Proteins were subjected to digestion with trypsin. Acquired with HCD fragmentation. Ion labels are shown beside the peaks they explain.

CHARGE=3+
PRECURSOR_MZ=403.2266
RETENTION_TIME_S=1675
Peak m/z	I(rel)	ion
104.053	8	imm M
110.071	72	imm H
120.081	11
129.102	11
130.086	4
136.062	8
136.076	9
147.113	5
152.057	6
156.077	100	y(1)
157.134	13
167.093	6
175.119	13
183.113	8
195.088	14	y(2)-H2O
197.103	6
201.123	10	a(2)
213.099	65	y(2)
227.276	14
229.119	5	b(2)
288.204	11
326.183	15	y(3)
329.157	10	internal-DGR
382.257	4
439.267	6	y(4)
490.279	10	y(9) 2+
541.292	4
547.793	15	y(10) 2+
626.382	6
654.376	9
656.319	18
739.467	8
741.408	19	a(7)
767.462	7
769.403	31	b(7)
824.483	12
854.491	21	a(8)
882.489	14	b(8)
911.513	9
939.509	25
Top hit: LDGRPVMIIGH
Confidence: very high, 99%
Mods: none
Formula: C53H90N16O14S
Intensity explained: 65%
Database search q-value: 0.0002
Observed mass: 1206.658 Da
Order taken from the database: G3-M7